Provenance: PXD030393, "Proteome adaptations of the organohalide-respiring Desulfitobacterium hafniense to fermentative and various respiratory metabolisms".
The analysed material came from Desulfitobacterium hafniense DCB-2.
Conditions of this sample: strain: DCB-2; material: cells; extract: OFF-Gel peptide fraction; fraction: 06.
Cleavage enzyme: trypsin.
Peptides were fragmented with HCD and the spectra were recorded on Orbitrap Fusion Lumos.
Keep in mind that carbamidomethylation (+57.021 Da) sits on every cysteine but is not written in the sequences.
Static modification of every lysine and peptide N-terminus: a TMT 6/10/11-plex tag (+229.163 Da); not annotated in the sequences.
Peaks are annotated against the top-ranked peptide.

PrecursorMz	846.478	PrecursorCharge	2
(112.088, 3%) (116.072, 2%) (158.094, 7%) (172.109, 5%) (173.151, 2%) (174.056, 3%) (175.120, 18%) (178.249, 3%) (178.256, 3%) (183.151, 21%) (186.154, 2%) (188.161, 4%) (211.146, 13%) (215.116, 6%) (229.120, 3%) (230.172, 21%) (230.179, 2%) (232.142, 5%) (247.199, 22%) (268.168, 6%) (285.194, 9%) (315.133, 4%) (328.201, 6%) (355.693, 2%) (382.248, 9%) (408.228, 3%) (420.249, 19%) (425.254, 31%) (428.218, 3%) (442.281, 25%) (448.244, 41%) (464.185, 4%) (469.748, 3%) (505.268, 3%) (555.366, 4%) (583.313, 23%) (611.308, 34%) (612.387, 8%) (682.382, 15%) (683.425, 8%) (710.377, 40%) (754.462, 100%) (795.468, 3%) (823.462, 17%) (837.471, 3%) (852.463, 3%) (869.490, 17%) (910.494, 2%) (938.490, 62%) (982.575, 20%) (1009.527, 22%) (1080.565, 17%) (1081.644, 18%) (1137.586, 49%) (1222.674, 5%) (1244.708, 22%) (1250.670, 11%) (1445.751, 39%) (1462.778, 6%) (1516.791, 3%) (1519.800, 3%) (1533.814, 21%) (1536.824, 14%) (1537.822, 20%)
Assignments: y1 175.120, y2 232.142, y4 442.281, y5 555.366, y6 612.387, y7 683.425, y8 754.462, y9 869.490, y10 982.575, y11 1081.644, y12 1244.708, b1 448.244, b2 611.308, b3 710.377, b4 823.462, b5 938.490, b6 1009.527, b7 1080.565, b8 1137.586, b9 1250.670, y1-NH3 158.094, y2-NH3 215.116, y3-NH3 328.201, y4-NH3 425.254, y9-NH3 852.463, a1 420.249, a2 583.313, a3 682.382, a4 795.468, a5 910.494, a9 1222.674, precursor-H2O++ 837.471, internal LP-CO 183.151, internal LP 211.146, internal ID 229.120, internal GLP 268.168, internal DAAG 315.133, immonium R-NH3 112.088, whole tag 230.172
Top candidate: W[Dioxidation]YVIDAAGLPLGR
Estimated confidence: very likely
PTMs: dioxidation on W1 | Theoretical neutral mass: 1690.9245 Da | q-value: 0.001 | Protein match: Large ribosomal subunit protein uL13 (rplM, B8FW04) | Organism: Desulfitobacterium hafniense | Neutral mass: 1690.941 Da | Residues the ladder does not order: P10-L11